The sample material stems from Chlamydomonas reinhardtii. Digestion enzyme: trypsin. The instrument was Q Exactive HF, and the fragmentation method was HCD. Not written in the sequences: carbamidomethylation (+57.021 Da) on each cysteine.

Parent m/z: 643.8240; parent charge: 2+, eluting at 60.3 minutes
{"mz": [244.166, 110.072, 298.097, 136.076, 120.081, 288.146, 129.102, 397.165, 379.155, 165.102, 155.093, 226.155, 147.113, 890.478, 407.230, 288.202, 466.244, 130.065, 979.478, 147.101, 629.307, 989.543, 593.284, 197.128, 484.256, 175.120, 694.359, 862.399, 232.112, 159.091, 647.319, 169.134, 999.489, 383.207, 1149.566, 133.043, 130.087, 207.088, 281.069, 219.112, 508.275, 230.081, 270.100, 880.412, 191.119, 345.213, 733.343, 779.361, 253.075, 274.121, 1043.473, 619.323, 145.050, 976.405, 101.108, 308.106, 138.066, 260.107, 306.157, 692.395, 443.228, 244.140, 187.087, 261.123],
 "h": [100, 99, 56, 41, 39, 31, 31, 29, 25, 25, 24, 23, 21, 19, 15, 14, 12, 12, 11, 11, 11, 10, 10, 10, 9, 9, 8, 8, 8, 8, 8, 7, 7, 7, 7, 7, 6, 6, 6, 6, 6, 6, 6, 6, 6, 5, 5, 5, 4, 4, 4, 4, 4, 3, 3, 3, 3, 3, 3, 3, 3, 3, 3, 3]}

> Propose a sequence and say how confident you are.
HCVPVWTYPK (prob. 99%)

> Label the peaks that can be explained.
y1 +K: 147.11
y2 +P: 244.17
y3 +Y: 407.23
y4 +T: 508.28
y5 +W: 694.36
y7 +PV: 890.48
y8 +V: 989.54
y9 +C: 1149.57
b2 +HC: 298.10
b3 +V: 397.17
b5 +PV: 593.28
b6 +W: 779.36
b7 +T: 880.41
b8 +Y: 1043.47
y1-18: 129.10
y1-17: 130.09
y2-18: 226.16
b3-18: 379.16
b5-18^2+: 288.15
b7-18: 862.40
a2: 270.10
int(VP-28): 169.13
int(VP): 197.13
int(CV-28): 232.11
int(CV): 260.11
int(YP): 261.12
int(PVW): 383.21
int(PVWT): 484.26
int(PVWTY): 647.32
imm(K): 101.11
imm(H): 110.07
imm(C(cam)): 133.04
imm(Y): 136.08
imm(W): 159.09

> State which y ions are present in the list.
y1, y2, y3, y4, y5, y7, y8 and y9.

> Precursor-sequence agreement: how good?
Calc. m/z 643.8212, error +4.4 ppm.